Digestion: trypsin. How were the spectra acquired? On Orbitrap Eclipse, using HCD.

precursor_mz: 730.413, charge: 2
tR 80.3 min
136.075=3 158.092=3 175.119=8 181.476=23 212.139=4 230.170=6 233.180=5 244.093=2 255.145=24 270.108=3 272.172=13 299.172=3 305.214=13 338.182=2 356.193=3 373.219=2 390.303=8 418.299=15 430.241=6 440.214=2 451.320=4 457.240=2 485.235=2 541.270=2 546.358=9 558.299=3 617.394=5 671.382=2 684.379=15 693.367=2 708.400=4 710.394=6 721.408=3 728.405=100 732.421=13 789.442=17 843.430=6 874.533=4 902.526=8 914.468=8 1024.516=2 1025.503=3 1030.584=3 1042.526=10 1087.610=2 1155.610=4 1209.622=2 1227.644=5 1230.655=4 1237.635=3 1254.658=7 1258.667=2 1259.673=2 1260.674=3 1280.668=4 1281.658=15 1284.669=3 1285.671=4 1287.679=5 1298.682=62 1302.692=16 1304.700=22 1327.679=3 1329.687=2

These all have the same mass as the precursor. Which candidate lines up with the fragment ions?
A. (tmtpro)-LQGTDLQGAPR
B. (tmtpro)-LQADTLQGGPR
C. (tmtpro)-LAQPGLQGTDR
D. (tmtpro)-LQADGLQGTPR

Selected: D, (tmtpro)-LQADGLQGTPR. A count of matched b and y ions gives 6 for A, 10 for B, 5 for C and 18 for D.

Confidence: almost certain
Ions assigned:
158.09 y1-NH3
175.12 y1
244.09 int. ADG
255.15 y2-NH3
272.17 y2
299.17 int. GLQ
305.21 cleaved tag
356.19 y3-NH3
373.22 y3
390.30 a1
418.30 b1
430.24 y4
541.27 y5-NH3
546.36 b2
558.30 y5
617.39 b3
671.38 y6
710.39 y7-H2O
721.41 parent-H2O^2
728.41 y7
732.42 b4
789.44 b5
843.43 y8
874.53 a6
902.53 b6
914.47 y9
1024.52 y10-H2O
1025.50 y10-NH3
1030.58 b7
1042.53 y10
1087.61 b8